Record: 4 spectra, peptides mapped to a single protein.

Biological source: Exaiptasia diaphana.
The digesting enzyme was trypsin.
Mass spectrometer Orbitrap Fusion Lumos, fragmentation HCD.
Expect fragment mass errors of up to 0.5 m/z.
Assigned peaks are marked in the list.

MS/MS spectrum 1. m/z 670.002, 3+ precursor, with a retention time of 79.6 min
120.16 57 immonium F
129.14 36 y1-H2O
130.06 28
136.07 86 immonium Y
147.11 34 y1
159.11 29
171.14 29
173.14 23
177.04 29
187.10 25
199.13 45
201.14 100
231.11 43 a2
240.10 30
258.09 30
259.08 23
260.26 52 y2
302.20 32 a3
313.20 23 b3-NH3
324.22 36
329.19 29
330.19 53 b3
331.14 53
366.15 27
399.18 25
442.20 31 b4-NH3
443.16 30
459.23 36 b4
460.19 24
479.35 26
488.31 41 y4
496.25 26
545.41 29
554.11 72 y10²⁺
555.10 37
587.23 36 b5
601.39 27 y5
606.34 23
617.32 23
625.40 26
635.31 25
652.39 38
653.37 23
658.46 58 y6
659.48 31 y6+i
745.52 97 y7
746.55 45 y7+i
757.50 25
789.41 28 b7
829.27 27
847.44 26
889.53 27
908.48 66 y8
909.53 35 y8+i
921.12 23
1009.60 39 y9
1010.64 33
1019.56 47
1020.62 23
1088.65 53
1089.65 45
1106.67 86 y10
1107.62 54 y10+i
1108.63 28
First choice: [Gln->pyro-Glu]-QFAEQSDIPTYSGLLDLK
ID confidence: 0.99

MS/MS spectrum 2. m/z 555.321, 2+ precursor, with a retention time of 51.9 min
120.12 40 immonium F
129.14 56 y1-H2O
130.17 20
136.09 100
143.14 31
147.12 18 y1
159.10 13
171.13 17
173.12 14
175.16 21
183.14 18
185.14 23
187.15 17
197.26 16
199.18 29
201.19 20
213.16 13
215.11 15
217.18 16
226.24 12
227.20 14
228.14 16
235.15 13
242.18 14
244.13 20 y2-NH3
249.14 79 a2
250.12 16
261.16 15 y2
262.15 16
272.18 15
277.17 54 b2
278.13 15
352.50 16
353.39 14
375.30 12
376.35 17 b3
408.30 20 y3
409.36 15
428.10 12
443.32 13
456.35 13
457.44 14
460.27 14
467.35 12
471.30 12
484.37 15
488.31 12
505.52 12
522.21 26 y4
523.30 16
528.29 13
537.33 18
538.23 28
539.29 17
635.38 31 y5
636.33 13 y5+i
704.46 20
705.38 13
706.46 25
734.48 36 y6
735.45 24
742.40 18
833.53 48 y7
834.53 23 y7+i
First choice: YLVVINFNK
ID confidence: 0.99

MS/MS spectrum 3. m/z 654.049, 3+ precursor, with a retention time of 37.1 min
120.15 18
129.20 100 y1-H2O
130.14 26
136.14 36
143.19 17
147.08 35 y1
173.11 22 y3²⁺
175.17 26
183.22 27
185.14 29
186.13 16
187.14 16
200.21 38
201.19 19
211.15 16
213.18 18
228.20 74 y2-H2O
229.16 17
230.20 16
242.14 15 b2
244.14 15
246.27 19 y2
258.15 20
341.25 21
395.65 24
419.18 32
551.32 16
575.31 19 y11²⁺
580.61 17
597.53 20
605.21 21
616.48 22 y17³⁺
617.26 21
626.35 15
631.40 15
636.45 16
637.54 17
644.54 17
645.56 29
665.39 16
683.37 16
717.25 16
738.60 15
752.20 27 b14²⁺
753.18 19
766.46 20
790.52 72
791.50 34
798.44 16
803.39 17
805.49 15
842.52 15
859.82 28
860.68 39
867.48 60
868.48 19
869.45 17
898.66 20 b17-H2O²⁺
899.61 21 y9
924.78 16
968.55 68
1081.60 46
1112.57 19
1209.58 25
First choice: IKDVNQLHLNAGQAIVVK
ID confidence: 0.99

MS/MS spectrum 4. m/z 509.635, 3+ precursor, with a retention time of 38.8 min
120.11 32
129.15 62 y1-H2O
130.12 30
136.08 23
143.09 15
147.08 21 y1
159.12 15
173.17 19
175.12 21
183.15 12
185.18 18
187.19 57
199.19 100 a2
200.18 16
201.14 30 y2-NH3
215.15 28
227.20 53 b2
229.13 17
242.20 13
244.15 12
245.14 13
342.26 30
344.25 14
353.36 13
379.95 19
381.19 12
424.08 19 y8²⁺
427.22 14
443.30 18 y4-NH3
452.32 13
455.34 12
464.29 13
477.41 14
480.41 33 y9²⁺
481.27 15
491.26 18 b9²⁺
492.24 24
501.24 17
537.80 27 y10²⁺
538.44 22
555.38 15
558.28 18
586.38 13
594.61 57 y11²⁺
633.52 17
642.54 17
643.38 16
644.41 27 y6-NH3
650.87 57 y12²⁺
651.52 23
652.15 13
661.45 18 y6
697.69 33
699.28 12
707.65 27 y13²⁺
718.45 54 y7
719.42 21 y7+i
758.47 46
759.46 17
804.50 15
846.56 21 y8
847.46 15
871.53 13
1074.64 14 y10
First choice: LLILDLKGNSNQAK
ID confidence: 0.99

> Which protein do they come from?
Glycosyl hydrolase family 13 catalytic domain-containing protein (A0A913XXK1).

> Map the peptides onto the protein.
LLILDLKGNSNQAK (317-330), QFAEQSDIPTYSGLLDLK (331-348), YLVVINFNK (476-484), IKDVNQLHLNAGQAIVVK (512-529).

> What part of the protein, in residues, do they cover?
11% of the protein: 59 of 539 residues.